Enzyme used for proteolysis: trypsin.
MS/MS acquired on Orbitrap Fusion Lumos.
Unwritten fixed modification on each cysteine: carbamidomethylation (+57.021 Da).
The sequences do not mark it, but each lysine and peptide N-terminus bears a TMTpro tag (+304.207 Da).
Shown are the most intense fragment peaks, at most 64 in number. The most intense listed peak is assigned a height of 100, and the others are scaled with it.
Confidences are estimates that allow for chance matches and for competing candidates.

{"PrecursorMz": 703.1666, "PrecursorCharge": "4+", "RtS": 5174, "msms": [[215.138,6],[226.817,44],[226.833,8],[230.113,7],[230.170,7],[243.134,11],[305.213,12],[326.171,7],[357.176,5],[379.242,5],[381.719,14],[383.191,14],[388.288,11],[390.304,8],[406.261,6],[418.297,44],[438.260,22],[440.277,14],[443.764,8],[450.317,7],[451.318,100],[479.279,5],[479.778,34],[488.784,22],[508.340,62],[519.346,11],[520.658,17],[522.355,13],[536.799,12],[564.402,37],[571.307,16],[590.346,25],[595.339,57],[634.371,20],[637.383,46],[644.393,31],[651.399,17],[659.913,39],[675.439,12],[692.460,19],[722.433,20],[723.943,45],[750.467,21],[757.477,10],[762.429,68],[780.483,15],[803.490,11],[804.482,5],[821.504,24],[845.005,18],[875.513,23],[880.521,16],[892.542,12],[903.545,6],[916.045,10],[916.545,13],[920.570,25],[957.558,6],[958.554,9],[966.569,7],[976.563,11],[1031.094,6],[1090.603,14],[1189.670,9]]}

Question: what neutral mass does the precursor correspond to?
(m/z − 1.00728) × 4 = 2808.637 Da.

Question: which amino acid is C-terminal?
That is lysine (K).

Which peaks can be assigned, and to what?
| m/z | ion |
|---|---|
| 451.318 | y1 |
| 508.340 | y2 |
| 637.383 | y3 |
| 723.943 | b7^2 |
| 418.297 | b1 |
| 659.913 | b6^2 |
| 644.393 | b3 |
| 750.467 | y4 |
| 845.005 | b9^2 |
| 651.399 | b6-NH3^2 |
| 880.521 | b10^2 |
| 780.483 | b8^2 |
| 916.545 | b11^2 isotope |
| 675.439 | int. LEK |
| 305.213 | tag ion |
| 803.490 | int. LEKQ |
| 757.477 | b4 |
| 916.045 | b11^2 |
| 390.304 | a1 |
| 966.569 | b12^2 |
| 957.558 | b12-H2O^2 |
| 804.482 | int. ELEK |

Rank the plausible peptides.
IPELEKQLEAATQLEGK 99%

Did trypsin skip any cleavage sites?
Number missed: 1, directly after K6.